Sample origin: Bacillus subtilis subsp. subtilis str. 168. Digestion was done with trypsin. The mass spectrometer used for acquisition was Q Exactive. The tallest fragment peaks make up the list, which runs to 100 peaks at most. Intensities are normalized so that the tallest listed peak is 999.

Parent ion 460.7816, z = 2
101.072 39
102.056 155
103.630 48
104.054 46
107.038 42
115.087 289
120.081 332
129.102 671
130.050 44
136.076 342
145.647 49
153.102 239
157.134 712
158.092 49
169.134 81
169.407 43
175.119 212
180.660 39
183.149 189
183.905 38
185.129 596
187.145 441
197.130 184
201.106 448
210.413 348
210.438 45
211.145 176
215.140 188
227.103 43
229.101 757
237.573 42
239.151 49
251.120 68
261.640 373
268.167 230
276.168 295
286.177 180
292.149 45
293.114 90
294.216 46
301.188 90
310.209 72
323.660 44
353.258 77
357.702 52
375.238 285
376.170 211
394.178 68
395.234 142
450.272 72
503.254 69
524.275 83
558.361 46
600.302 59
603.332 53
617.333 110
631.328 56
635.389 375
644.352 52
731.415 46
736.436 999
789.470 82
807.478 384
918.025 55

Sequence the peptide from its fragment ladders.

Taking the precursor at m/z 460.7816 with its charge of 2+, we get a neutral mass of 919.549 Da.

In the y series, reading runs from the C-terminus and begins at water plus a proton (19.018):
y1 175.119: +156.101 = R
y2 276.168: +101.049 = T
y3 375.238: +99.070 = V
y5 635.389: +260.151 = possibly F + L/I (order not shown)
y6 736.436: +101.047 = T
y7 807.478: +71.042 = A
Delta (MH+ - last y): 113.08 = L/I

b series (read from the N-terminus; start 1.007, a proton):
b2 185.129: +184.122 = possibly A + L/I (order not shown)
b3 286.177: +101.048 = T

Result: LAT<260.151>VTR, incomplete where a mass is shown. Leu and Ile weigh the same, so both are written L.

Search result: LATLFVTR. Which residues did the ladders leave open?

Gap 260.151 -> LF (260.152)
Calculated mass 919.549 Da; observed 919.549 Da.

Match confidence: very high
Interpreted peaks: 736.436 y6, 157.134 a2, 185.129 b2, 187.145 int. TL-CO, 807.478 y7, 635.389 y5, 120.081 imm(F), 276.168 y2, 375.238 y3, 268.167 b3-H2O, 175.119 y1, 215.140 int. TL, 197.130 int. TL-H2O, 286.177 b3, 395.234 y7-H2O^2, 789.470 y7-H2O, 158.092 y1-NH3